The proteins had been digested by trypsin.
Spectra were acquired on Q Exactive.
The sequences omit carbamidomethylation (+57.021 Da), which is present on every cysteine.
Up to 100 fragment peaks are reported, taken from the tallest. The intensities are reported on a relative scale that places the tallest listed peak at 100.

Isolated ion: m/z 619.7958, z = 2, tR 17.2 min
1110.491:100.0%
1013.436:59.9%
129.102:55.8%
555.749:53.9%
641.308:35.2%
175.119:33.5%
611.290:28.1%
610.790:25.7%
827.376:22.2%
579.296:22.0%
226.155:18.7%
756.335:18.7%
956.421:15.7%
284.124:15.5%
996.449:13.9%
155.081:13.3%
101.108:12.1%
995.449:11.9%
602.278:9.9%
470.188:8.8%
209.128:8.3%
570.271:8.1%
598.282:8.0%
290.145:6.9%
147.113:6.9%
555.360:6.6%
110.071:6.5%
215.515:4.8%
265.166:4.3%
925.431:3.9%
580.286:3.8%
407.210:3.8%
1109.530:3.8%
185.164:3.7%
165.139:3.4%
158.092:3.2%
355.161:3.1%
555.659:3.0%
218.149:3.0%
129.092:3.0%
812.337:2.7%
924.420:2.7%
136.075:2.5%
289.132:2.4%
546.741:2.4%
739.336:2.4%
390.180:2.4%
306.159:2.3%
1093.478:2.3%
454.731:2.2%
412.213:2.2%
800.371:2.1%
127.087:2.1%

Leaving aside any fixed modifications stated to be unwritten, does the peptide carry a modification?
No, nothing to report.

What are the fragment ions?
y1 at 175.119, y2 at 306.159, y3 at 407.210, y4 at 570.271, y5 at 641.308, y6 at 756.335, y7 at 827.376, y8 at 956.421, y9 at 1013.436, y10 at 1110.491, y10(2+) at 555.749, b2 at 226.155, b6 at 598.282, y1-NH3 at 158.092, y2-NH3 at 289.132, y3-NH3 at 390.180, y10-H2O(2+) at 546.741, b2-NH3 at 209.128, b3-H2O at 265.166, a1 at 101.108, prec-H2O(2+) at 610.790, int PG-CO at 127.087, int PG at 155.081, int PGE at 284.124, int PGEA at 355.161, int PGEAD at 470.188, imm. Y at 136.075, prec-H2O(2+) 13C at 611.290

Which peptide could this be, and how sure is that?
* KPGEADAYTMR, probability 99%

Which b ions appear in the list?
b2 and b6.

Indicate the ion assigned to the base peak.
m/z 1110.491: y10, the last 10 residues (PGEADAYTMR), charge 1+.